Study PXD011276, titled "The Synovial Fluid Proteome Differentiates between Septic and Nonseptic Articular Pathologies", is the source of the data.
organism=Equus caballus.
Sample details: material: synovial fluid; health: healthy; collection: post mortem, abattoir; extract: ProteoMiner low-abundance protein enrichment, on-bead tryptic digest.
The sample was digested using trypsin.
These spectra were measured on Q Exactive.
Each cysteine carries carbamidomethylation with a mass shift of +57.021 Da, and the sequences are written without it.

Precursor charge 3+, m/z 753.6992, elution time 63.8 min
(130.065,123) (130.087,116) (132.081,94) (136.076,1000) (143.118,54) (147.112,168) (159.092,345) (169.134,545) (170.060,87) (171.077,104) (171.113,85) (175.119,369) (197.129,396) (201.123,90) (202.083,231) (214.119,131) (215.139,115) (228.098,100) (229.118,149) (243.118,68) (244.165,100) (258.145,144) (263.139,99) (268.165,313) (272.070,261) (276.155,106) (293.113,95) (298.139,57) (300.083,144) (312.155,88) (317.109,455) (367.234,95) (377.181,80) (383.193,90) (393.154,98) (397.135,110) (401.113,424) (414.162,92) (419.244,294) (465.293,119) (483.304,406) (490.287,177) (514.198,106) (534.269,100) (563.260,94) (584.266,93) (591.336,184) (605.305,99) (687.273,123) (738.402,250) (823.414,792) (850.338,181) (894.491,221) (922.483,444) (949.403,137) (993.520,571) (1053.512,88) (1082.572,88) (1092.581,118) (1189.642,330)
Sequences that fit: {"WGDAGAEYVVESTGVFTTLEK": "99%"}
Modified residues: none | Theoretical neutral mass: 2258.0743 Da | Precursor mass error: +0.7 ppm | Matched intensity: 29% | Bond coverage: 11 of 20 | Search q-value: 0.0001 | Precursor neutral mass: 2258.076 Da
Assigned peaks: y1-NH3 130.087, immonium Y 136.076, y1 147.112, immonium W 159.092, y2-H2O 258.145, y2 276.155, y7²⁺ 419.244, y4 490.287, y5 591.336, b7 687.273, y6 738.402, b8 850.338, y8 894.491, b9 949.403, y10 1082.572
Another precursor seems to contribute: SNDPVAVAFADMLR, charge 2, m/z 753.37; its peaks: y1 175.119, b2 202.083, b3 317.109, b4 414.162, y4 534.269, b6 584.266, y5 605.305, y7 823.414, y8 922.483, y9 993.520, y10 1092.581, y11 1189.642